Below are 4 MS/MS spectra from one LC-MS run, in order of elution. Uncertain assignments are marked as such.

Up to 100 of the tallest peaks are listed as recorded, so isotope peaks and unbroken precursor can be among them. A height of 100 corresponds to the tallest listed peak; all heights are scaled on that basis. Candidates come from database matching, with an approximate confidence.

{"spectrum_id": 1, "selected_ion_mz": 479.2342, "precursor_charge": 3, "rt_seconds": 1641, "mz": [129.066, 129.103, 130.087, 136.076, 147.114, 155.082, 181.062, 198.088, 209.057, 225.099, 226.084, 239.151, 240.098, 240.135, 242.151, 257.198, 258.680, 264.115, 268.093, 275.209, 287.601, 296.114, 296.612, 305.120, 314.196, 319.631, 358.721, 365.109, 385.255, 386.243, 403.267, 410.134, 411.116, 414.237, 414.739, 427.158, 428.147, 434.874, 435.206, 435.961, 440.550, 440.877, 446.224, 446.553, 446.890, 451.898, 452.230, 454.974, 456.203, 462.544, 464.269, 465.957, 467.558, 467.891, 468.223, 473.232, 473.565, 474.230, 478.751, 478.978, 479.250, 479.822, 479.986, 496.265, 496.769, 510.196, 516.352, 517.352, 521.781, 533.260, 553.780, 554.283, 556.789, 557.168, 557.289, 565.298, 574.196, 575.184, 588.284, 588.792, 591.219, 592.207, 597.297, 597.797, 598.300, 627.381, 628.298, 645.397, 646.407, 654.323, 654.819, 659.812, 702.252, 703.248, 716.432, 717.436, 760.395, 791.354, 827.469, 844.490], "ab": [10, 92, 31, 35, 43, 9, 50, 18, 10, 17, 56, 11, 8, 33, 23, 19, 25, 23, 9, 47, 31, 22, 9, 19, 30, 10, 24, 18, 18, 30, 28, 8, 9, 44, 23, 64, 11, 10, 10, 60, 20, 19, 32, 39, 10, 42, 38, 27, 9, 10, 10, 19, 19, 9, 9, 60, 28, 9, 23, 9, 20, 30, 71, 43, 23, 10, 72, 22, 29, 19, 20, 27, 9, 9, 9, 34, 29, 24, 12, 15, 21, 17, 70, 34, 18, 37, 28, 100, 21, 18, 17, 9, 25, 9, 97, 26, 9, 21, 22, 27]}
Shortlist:
1. QNSDM(ox)QAELQKK 0.99
Error: +2.4 ppm; Intensity explained: 59%; Bond coverage: 11 of 11
Peak labels:
| m/z | ion |
|---|---|
| 129.10 | y1-H2O+ |
| 130.09 | y1-NH3+ |
| 147.11 | y1+ |
| 225.10 | b2-H2O+ |
| 226.08 | b2-NH3+ |
| 242.15 | internal LQ |
| 257.20 | y2-H2O+ |
| 258.68 | y4++ |
| 275.21 | y2+ |
| 314.20 | y5-H2O++ |
| 358.72 | y6++ |
| 385.26 | y3-H2O+ |
| 386.24 | y3-NH3+ |
| 403.27 | y3+ |
| 414.24 | y7-NH3++ |
| 414.74 | y7-NH3++ 13C |
| 427.16 | b4-H2O+ |
| 428.15 | b4-NH3+ |
| 464.27 | y8-CH4SO++ |
| 473.23 | precursor-H2O+++ |
| 473.57 | precursor-H2O+++ 13C |
| 496.27 | y8++ |
| 496.77 | y8++ 13C |
| 516.35 | y4+ |
| 517.35 | y4+ 13C |
| 521.78 | y9-CH4SO++ |
| 553.78 | y9++ |
| 554.28 | y9++ 13C |
| 565.30 | y10-CH4SO++ |
| 574.20 | b5-H2O+ |
| 575.18 | b5-NH3+ |
| 592.21 | b5+ |
| 597.30 | y10++ |
| 597.80 | y10++ 13C |
| 598.30 | y10++ 13C2 |
| 627.38 | y5-H2O+ |
| 645.40 | y5+ |
| 654.32 | y11++ |
| 654.82 | y11++ 13C |
| 702.25 | b6-H2O+ |
| 716.43 | y6+ |
| 717.44 | y6+ 13C |
| 827.47 | y7-NH3+ |
| 844.49 | y7+ |

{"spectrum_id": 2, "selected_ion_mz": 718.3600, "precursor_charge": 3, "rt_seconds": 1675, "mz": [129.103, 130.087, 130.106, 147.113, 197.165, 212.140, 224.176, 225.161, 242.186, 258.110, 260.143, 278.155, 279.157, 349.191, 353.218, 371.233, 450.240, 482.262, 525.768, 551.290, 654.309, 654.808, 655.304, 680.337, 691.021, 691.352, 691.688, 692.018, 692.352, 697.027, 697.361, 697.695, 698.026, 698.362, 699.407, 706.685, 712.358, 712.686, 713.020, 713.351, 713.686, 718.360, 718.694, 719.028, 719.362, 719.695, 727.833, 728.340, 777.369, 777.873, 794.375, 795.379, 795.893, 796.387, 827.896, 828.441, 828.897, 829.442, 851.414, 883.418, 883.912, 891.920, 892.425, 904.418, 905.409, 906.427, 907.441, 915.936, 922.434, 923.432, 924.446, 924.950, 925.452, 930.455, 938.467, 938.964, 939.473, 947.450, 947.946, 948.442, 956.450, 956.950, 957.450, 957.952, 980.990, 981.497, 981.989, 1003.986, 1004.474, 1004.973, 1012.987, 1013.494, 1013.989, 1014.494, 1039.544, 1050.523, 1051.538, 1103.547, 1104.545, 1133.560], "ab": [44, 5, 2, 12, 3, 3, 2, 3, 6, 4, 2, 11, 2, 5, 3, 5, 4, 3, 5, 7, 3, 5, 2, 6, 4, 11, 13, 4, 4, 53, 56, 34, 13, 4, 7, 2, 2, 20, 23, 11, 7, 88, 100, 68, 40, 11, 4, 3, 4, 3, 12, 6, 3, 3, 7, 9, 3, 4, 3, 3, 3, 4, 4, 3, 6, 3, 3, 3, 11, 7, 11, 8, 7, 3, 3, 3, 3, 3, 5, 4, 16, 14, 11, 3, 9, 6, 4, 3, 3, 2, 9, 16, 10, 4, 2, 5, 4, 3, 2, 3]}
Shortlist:
1. KLEQTVEQM(ox)KQNETTAMK 0.99
Error: +3.6 ppm; Intensity explained: 91%; Bond coverage: 16 of 17
Peak labels:
| m/z | ion |
|---|---|
| 129.10 | y1-H2O+ |
| 130.09 | y1-NH3+ |
| 130.11 | y1-H2O+ 13C |
| 147.11 | y1+ |
| 224.18 | b2-H2O+ |
| 225.16 | b2-NH3+ |
| 242.19 | b2+ |
| 258.11 | internal EQ |
| 260.14 | y2-H2O+ |
| 278.16 | y2+ |
| 279.16 | y2+ 13C |
| 349.19 | y3+ |
| 353.22 | b3-H2O+ |
| 371.23 | b3+ |
| 450.24 | y4+ |
| 482.26 | b4-NH3+ |
| 525.77 | y9++ |
| 551.29 | y5+ |
| 654.31 | y11-H2O++ |
| 654.81 | y11-NH3++ |
| 655.30 | y11-NH3++ 13C |
| 680.34 | y6+ |
| 697.03 | precursor-CH4SO+++ |
| 697.36 | precursor-CH4SO+++ 13C |
| 697.70 | precursor-CH4SO+++ 13C2 |
| 698.03 | precursor-CH4SO+++ 13C3 |
| 699.41 | b6+ |
| 712.36 | precursor-H2O+++ |
| 712.69 | precursor-NH3+++ |
| 713.02 | precursor-NH3+++ 13C |
| 713.35 | precursor-NH3+++ 13C2 |
| 713.69 | precursor-NH3+++ 13C3 |
| 718.36 | precursor+++ |
| 718.69 | precursor+++ 13C |
| 719.03 | precursor+++ 13C2 |
| 719.36 | precursor+++ 13C3 |
| 727.83 | y12++ |
| 728.34 | y12++ 13C |
| 777.37 | y13++ |
| 777.87 | y13++ 13C |
| 794.38 | y7+ |
| 795.38 | y7+ 13C |
| 795.89 | y14-CH4SO++ |
| 796.39 | y14-CH4SO++ 13C |
| 827.90 | y14++ |
| 828.44 | b7+ |
| 829.44 | b7+ 13C |
| 883.42 | y15-NH3++ |
| 883.91 | y15-NH3++ 13C |
| 891.92 | y15++ |
| 892.43 | y15++ 13C |
| 904.42 | y8-H2O+ |
| 905.41 | y8-NH3+ |
| 922.43 | y8+ |
| 923.43 | y8+ 13C |
| 924.45 | y16-CH4SO++ |
| 924.95 | y16-CH4SO++ 13C |
| 925.45 | y16-CH4SO++ 13C2 |
| 938.47 | b16++ |
| 938.96 | b16++ 13C |
| 939.47 | b16++ 13C2 |
| 947.45 | y16-H2O++ |
| 947.95 | y16-NH3++ |
| 948.44 | y16-NH3++ 13C |
| 956.45 | y16++ |
| 956.95 | y16++ 13C |
| 957.45 | y16++ 13C2 |
| 957.95 | y16++ 13C3 |
| 980.99 | y17-CH4SO++ |
| 981.50 | y17-CH4SO++ 13C |
| 1003.99 | b17++ |
| 1004.47 | y17-NH3++ |
| 1004.97 | y17-NH3++ 13C |
| 1012.99 | y17++ |
| 1013.49 | y17++ 13C |
| 1013.99 | y17++ 13C2 |
| 1014.49 | y17++ 13C3 |
| 1039.54 | b9-CH4SO+ |
| 1050.52 | y9+ |
| 1103.55 | b9+ |
| 1104.55 | b9+ 13C |
| 1133.56 | y10-CH4SO+ |

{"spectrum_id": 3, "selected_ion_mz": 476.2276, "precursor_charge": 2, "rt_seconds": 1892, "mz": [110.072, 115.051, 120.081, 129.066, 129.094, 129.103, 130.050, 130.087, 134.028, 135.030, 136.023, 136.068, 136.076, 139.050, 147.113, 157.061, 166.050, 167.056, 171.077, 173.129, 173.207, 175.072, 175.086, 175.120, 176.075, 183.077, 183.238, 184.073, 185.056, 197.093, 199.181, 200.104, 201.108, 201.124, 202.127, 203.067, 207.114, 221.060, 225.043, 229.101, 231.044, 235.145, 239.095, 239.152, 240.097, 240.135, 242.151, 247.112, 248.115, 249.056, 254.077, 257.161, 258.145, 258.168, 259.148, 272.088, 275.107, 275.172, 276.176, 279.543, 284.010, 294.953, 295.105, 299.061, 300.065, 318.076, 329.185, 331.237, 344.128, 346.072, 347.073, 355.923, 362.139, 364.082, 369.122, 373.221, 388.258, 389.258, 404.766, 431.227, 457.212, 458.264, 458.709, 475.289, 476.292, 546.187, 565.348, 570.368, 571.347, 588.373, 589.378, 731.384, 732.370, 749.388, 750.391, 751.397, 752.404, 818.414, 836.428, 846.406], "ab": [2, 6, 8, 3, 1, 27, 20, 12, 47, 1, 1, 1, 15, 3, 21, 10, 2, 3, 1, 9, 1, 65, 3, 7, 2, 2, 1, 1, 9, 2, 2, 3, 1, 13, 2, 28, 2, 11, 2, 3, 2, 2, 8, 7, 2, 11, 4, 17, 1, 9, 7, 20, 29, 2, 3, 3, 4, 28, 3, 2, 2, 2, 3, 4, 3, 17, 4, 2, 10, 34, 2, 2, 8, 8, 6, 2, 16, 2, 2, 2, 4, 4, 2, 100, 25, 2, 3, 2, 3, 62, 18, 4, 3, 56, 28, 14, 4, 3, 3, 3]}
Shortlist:
1. DSC(cam)ISLQK at M+1 0.75
2. DSC(cam)ISLQ(deam)K 0.15
Either deamidation, or the instrument picked a heavier isotope.
Peak labels, taking the likeliest candidate:
| m/z | ion |
|---|---|
| 129.10 | y1-H2O+ |
| 130.09 | y1-NH3+ |
| 147.11 | y1+ |
| 175.07 | a2+ |
| 176.08 | a2+ 13C |
| 185.06 | b2-H2O+ |
| 203.07 | b2+ |
| 257.16 | y2-H2O+ |
| 258.15 | y2-NH3+ |
| 259.15 | y2-NH3+ 13C |
| 275.17 | y2+ |
| 276.18 | y2+ 13C |
| 329.19 | internal SLQ |
| 388.26 | y3+ |
| 389.26 | y3+ 13C |
| 458.26 | y4-NH3+ |
| 570.37 | y5-H2O+ |
| 571.35 | y5-NH3+ |
| 588.37 | y5+ |
| 589.38 | y5+ 13C |
| 731.38 | y6-NH3+ |
| 818.41 | y7-NH3+ |

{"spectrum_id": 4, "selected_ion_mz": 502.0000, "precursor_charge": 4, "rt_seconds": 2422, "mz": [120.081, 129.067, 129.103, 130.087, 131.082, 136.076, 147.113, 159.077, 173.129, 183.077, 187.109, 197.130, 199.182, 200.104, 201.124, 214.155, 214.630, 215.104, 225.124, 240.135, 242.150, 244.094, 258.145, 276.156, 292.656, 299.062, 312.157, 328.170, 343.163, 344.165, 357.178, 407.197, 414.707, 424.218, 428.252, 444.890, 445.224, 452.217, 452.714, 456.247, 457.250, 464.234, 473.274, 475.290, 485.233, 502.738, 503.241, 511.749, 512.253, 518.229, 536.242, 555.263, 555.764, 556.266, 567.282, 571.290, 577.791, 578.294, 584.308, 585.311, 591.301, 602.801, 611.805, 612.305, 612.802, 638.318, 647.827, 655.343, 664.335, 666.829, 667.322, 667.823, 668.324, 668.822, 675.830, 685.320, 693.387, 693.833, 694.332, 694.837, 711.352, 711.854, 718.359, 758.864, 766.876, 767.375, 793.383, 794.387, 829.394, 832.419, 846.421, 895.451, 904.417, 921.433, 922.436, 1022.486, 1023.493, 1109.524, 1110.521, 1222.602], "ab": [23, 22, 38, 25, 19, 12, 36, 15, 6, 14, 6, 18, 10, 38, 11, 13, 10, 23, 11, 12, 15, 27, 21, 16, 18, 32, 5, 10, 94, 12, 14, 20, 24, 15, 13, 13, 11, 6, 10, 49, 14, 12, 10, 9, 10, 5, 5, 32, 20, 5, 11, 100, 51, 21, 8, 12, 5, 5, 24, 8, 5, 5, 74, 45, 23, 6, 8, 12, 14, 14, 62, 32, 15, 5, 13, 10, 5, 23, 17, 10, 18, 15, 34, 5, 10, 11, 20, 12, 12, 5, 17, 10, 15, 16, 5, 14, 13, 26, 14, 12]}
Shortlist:
1. VDQLQAQLSTQEKEMEK 0.90
Error: -6.2 ppm; Intensity explained: 71%; Bond coverage: 15 of 16
Peak labels:
| m/z | ion |
|---|---|
| 129.10 | y1-H2O+ |
| 130.09 | y1-NH3+ |
| 147.11 | y1+ |
| 173.13 | internal LS-CO |
| 187.11 | a2+ |
| 200.10 | internal QA |
| 201.12 | internal LS |
| 214.16 | internal QL-CO |
| 215.10 | b2+ |
| 242.15 | internal QL |
| 244.09 | internal DQ |
| 258.15 | y2-H2O+ |
| 276.16 | y2+ |
| 343.16 | b3+ |
| 344.17 | b3+ 13C |
| 357.18 | internal DQL |
| 407.20 | y3+ |
| 428.25 | a4+ |
| 452.22 | y7-H2O++ |
| 452.71 | y7-NH3++ |
| 456.25 | b4+ |
| 457.25 | b4+ 13C |
| 511.75 | y8++ |
| 512.25 | y8++ 13C |
| 518.23 | y4-H2O+ |
| 536.24 | y4+ |
| 555.26 | y9++ |
| 555.76 | y9++ 13C |
| 556.27 | y9++ 13C2 |
| 567.28 | b5-NH3+ |
| 584.31 | b5+ |
| 585.31 | b5+ 13C |
| 602.80 | y10-H2O++ |
| 611.81 | y10++ |
| 612.31 | y10++ 13C |
| 612.80 | y10++ 13C2 |
| 638.32 | b6-NH3+ |
| 655.34 | b6+ |
| 664.34 | y5+ |
| 666.83 | y11-H2O++ |
| 667.32 | y11-NH3++ |
| 667.82 | y11-NH3++ 13C |
| 668.32 | y11-NH3++ 13C2 |
| 668.82 | y11-NH3++ 13C3 |
| 675.83 | y11++ |
| 711.35 | y12++ |
| 711.85 | y12++ 13C |
| 766.88 | y13-NH3++ |
| 767.38 | y13-NH3++ 13C |
| 793.38 | y6+ |
| 794.39 | y6+ 13C |
| 904.42 | y7-NH3+ |
| 921.43 | y7+ |
| 922.44 | y7+ 13C |
| 1022.49 | y8+ |
| 1023.49 | y8+ 13C |
| 1109.52 | y9+ |
| 1110.52 | y9+ 13C |
| 1222.60 | y10+ |

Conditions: The material is from Homo sapiens. enzyme=trypsin. Precursors were fragmented using HCD.